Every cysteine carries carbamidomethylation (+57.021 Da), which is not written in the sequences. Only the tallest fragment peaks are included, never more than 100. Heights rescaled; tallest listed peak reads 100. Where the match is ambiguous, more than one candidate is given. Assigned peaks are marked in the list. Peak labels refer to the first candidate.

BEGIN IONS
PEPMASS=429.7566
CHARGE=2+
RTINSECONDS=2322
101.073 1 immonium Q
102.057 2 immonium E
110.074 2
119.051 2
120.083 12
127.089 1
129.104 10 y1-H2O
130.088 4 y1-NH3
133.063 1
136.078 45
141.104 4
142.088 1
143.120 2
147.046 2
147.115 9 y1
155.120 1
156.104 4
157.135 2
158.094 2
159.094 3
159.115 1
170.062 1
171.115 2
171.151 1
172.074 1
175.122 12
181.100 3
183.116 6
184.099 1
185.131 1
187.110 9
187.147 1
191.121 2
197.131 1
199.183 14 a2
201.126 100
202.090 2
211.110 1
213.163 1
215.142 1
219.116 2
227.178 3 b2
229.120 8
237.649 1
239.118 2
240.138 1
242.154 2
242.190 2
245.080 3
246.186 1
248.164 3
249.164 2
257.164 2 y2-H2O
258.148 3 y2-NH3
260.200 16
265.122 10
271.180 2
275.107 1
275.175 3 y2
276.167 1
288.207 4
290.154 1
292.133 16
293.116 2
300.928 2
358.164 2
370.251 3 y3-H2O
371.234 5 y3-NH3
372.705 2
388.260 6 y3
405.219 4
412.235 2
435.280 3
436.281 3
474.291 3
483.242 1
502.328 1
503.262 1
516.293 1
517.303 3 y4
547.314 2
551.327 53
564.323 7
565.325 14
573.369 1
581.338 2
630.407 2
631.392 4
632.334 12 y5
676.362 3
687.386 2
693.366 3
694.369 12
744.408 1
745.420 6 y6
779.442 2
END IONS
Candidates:
1. LLDELQK: highly likely, 85%
2. ILDEIQK: less likely, 5%
The I/L forms fit the peaks equally well.
Modifications: none
Molecular formula: C38H67N9O13
Calculated monoisotopic mass: 857.4858 Da
Precursor error: +14.9 ppm
Measured neutral mass: 857.499 Da

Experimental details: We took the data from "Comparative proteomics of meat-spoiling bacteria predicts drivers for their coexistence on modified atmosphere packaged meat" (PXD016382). Peptides were produced with trypsin as the protease. MS instrument: Q Exactive HF-X | fragmentation: HCD.